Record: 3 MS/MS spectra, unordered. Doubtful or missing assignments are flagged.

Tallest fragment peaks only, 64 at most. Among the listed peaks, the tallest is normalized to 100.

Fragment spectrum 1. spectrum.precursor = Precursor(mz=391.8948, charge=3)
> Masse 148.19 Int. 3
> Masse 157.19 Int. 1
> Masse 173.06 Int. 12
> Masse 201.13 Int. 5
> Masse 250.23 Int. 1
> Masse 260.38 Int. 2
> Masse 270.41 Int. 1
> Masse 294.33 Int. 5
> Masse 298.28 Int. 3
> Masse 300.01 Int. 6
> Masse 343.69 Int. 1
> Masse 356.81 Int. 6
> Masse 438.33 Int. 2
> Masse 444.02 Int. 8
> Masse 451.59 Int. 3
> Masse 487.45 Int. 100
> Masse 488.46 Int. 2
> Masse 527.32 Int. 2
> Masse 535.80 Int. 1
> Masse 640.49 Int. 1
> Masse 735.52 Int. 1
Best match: no confident match

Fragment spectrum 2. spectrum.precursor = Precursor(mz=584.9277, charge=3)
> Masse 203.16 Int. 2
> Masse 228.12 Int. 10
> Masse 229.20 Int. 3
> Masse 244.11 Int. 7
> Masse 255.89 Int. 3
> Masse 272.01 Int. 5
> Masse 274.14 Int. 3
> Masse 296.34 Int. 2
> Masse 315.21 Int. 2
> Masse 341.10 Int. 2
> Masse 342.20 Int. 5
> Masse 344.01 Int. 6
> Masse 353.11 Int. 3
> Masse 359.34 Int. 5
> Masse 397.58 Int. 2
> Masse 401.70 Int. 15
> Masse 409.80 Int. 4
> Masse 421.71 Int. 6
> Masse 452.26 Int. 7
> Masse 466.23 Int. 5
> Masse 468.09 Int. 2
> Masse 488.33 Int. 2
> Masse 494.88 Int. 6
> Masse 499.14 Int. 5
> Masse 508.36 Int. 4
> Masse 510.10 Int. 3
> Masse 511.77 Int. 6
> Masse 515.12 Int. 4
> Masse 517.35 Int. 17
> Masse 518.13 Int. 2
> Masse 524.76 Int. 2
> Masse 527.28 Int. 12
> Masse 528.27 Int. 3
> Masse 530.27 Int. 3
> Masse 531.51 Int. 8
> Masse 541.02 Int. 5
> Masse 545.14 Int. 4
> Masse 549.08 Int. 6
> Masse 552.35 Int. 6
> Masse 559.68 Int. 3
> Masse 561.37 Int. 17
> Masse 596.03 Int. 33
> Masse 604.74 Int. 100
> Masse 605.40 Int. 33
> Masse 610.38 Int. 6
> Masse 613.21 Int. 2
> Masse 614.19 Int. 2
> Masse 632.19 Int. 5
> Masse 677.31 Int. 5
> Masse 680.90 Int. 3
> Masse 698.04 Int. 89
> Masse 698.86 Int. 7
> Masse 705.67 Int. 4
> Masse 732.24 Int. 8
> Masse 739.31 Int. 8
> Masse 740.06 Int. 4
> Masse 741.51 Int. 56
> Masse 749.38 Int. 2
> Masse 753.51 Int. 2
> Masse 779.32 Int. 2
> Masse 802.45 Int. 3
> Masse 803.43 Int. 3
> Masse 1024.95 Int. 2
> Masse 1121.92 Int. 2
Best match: C(cam)Q(-nh3)SWSSMTPHRHQK
Conf.: probable
Peak labels: 244.11 (a2+); 272.01 (b2+); 341.10 (b3-H2O+); 401.70 (y6++); 452.26 (y7++); 517.35 (a4+ or y8++); 527.28 (b4-H2O+); 528.27 (b4-H2O+ 13C); 531.51 (y13+++); 545.14 (b4+); 561.37 (y9++); 596.03 (y10-H2O++); 604.74 (y10++); 632.19 (b5+); 698.04 (y11++); 732.24 (y12-H2O++); 741.51 (y12++); 802.45 (y6+)

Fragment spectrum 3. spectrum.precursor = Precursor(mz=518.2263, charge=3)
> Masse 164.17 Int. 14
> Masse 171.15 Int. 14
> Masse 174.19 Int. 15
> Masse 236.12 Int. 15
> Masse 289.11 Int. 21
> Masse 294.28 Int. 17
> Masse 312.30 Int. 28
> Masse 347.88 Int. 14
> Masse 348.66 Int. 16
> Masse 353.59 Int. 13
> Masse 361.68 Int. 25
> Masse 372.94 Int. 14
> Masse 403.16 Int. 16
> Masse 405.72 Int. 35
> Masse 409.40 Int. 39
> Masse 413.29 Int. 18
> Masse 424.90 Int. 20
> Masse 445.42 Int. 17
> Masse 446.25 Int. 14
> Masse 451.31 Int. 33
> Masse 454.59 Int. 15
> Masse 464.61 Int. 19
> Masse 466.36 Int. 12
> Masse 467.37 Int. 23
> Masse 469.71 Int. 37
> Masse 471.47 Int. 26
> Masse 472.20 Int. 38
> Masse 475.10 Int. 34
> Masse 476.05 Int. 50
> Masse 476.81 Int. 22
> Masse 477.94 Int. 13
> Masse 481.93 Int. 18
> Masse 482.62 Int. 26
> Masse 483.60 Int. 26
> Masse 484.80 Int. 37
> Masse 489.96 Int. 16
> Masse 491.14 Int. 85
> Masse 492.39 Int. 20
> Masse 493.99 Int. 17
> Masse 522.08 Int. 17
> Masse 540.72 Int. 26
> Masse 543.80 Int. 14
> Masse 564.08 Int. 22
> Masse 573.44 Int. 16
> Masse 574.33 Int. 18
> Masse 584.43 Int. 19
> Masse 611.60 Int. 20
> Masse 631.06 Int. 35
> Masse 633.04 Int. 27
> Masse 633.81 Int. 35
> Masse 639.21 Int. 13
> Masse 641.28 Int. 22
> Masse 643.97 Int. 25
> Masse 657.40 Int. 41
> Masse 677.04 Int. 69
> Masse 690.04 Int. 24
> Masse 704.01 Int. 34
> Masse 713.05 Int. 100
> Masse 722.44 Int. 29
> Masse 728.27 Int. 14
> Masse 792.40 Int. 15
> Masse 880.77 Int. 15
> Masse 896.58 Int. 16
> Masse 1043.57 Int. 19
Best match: KC(cam)QSW(diox)SSM(ox)TPHR
Conf.: probable
Peak labels: 289.11 (b2+); 294.28 (y2-H2O+); 312.30 (y2+); 361.68 (b5++); 372.94 (y6++); 409.40 (y3+); 492.39 (y4-H2O+); 633.04 (y10++); 657.40 (y5+); 690.04 (b11++); 713.05 (y11++); 722.44 (b5+); 896.58 (b7+); 1043.57 (b8+)

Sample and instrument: This sample is of Homo sapiens origin. For digestion, trypsin was used. Instrument: LTQ Orbitrap Elite (fragmentation by CID). Expect fragment mass errors of up to 0.5 m/z.